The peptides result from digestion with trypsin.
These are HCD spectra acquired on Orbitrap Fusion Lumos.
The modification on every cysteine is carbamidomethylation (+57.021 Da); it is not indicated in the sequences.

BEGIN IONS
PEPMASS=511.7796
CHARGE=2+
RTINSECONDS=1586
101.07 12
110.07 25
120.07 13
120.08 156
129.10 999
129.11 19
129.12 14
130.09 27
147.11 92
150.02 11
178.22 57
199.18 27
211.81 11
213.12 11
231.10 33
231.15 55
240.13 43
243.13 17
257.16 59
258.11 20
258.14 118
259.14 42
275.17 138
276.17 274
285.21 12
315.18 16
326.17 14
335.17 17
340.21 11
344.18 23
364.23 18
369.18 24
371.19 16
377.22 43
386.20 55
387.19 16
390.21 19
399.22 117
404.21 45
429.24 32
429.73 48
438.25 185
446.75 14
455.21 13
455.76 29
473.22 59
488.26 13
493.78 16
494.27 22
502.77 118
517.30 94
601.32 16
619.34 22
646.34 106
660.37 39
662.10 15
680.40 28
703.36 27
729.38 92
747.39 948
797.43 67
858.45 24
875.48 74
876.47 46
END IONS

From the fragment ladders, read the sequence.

With m/z 511.7796 and charge 2+, the precursor has a neutral mass of 1021.545 Da.

y series, C-terminal residue first, counted from water plus a proton (19.018):
y1 147.11: +128.09 = K
y2 275.17: +128.06 = Q
y3 404.21: +129.04 = E
y4 517.30: +113.09 = L/I
y5 646.34: +129.04 = E
y6 747.39: +101.05 = T
y7 875.48: +128.09 = K
From the final y ion to the full peptide (MH+): 147.07 = F

With a proton (1.007) as the starting point, the b ladder from the N-terminus reads:
b2 276.17: +275.16 = possibly F + K
b3 377.22: +101.05 = T
b5 619.34: +242.12 = possibly E + L/I, or K + N, or N + Q
From the end of the b ladder to the whole peptide (MH+, less water): 385.20 = an open gap

The peptide FKTELEQK is the match, with a theoretical mass of 1021.544 Da. The masses do not tell L from I, so that choice is not read from the ladders.

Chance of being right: 99%
Peaks accounted for: y1 147.11 | y2 275.17 | y3 404.21 | y4 517.30 | y5 646.34 | y6 747.39 | y7 875.48 | y7²⁺ 438.25 | b2 276.17 | b3 377.22 | b5 619.34 | y1-H2O 129.10 | y1-NH3 130.09 | y2-H2O 257.16 | y2-NH3 258.14 | y3-H2O 386.20 | y6-H2O 729.38 | y7-H2O²⁺ 429.24 | y7-NH3²⁺ 429.73 | b2-NH3 259.14 | precursor-H2O²⁺ 502.77 | TE internal 231.10 | EL internal 243.13 | TEL-H2O internal 326.17 | TEL internal 344.18 | LEQ internal 371.19 | TELE internal 473.22 | immonium Q 101.07 | immonium F 120.08